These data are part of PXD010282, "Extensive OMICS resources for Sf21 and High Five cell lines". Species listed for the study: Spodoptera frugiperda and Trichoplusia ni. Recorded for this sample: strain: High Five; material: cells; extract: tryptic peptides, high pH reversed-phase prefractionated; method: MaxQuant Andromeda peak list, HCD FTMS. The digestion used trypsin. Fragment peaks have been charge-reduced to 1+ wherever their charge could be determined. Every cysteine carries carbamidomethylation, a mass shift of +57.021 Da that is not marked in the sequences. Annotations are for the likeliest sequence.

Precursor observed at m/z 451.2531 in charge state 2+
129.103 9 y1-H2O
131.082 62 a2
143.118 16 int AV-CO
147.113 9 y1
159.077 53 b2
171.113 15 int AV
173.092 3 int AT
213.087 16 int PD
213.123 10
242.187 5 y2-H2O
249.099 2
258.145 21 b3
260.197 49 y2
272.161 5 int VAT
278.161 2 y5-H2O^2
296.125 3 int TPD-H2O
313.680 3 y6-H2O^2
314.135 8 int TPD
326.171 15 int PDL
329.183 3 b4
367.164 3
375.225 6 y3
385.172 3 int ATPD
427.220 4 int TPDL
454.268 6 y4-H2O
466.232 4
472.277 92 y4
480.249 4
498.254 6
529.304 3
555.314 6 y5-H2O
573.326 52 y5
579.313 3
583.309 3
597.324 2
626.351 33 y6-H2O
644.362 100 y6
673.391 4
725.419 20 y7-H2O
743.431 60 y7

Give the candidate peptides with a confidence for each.
  SAVATPDLK 99%

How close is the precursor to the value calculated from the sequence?
Error in ppm: 0.0 (calculated m/z 451.2531).